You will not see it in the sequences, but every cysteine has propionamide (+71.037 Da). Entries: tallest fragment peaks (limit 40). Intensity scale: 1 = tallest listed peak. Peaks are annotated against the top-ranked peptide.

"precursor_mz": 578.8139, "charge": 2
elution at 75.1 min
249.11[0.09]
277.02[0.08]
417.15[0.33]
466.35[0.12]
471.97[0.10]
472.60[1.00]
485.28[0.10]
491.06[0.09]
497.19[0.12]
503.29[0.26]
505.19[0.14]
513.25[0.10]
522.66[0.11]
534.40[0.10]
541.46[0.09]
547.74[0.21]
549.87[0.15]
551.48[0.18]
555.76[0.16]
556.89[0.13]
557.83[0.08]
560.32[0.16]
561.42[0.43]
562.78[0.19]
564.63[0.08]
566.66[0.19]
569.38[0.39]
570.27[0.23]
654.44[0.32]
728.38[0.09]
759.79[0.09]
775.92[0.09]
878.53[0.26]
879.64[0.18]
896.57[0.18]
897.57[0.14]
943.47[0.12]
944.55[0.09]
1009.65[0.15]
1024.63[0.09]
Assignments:
503.29 → y4+
541.46 → b5+
654.44 → b6+
1024.63 → b9+
485.28 → y4-H2O+
569.38 → precursor-H2O++
ID: LADIQIEQLN
Match confidence: 0.50
Neutral mass: 1155.613 Da

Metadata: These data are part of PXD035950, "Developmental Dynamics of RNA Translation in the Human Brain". Organism(s): Homo sapiens. Recorded for this sample: material: neurons. The proteins had been digested by trypsin. MS instrument: LTQ Orbitrap Velos | fragmentation: CID. Fragments were measured at unit resolution, so match them within 0.5 m/z.